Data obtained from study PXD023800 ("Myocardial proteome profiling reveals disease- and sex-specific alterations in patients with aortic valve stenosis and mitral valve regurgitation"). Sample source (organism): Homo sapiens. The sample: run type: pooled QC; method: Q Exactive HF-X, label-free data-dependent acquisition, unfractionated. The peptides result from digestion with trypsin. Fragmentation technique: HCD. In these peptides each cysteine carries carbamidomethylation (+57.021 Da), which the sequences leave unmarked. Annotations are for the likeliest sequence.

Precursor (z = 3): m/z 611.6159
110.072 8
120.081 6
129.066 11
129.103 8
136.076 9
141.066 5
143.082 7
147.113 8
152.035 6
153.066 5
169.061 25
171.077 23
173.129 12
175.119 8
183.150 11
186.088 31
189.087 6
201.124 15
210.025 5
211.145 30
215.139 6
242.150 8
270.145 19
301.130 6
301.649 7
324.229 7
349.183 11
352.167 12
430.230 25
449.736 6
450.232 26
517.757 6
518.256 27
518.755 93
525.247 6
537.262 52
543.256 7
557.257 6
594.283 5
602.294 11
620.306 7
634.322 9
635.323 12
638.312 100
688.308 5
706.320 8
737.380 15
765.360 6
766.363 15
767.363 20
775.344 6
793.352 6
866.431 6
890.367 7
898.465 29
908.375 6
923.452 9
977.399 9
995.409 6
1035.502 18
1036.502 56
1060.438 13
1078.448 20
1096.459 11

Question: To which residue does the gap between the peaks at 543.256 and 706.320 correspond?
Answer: Gap 163.064: tyrosine (Y), residue mass 163.063.

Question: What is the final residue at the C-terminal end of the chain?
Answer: Arginine, symbol R.

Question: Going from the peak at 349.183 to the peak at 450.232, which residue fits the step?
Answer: Taking the difference yields 101.049, in agreement with threonine (T), residue mass 101.048.

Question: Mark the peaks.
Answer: 175.119 is y1, 349.183 is y3, 450.232 is y4, 537.262 is y5, 638.312 is y6, 737.380 is y7, 543.256 is b4, 706.320 is b5, 793.352 is b6, 908.375 is b7, 995.409 is b8, 1096.459 is b9, 620.306 is y6-H2O, 525.247 is b4-H2O, 688.308 is b5-H2O, 775.344 is b6-H2O, 890.367 is b7-H2O, 977.399 is b8-H2O, 1078.448 is b9-H2O, 215.139 is a2, 765.360 is a6, 110.072 is imm H, 136.076 is imm Y

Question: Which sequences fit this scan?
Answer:
- ELYHYSDSTVTSTSSR, probability 99%

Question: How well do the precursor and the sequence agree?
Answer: Error in ppm: +1.9 (calculated m/z 611.6148).

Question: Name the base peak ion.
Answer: What appears at m/z 638.312 is y6, namely the last 6 residues (TSTSSR), charge 1+.

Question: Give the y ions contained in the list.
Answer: y1, y3, y4, y5, y6 and y7.